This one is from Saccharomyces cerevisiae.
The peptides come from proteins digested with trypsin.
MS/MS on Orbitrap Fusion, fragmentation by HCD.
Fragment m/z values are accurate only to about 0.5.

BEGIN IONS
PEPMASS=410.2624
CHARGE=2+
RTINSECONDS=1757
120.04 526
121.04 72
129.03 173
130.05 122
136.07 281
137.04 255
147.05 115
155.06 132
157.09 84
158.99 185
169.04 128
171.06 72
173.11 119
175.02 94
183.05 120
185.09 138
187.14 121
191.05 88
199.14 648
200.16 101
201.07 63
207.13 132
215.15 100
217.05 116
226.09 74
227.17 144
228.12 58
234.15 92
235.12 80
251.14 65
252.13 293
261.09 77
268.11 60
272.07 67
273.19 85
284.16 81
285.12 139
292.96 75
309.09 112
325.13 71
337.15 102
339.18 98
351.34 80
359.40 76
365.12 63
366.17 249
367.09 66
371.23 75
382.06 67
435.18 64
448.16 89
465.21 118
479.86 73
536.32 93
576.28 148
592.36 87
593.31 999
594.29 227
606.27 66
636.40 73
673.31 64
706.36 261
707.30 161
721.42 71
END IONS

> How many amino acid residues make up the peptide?
A total of 7 residues.

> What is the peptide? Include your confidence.
ILQVNPK[Label:13C(6)15N(2)], firm

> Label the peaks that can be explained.
155.06 y1 +K[Label:13C(6)15N(2)]; 252.13 y2 +P; 366.17 y3 +N; 465.21 y4 +V; 593.31 y5 +Q; 706.36 y6 +L; 227.17 b2 +IL; 234.15 y2-18; 576.28 y5-17; 337.15 b3-18; 199.14 a2; 367.09 y3 iso1; 594.29 y5 iso1

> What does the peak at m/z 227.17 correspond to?
m/z 227.17 corresponds to b2, i.e. the first 2 residues (IL), charge 1+.

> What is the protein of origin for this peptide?
Serine/threonine-protein kinase VHS1 (VHS1, Q03785), residues 312 to 318.

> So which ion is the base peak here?
Peak at m/z 593.31, assigned y5: the last 5 residues (QVNPK), charge 1+.

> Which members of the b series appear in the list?
b2.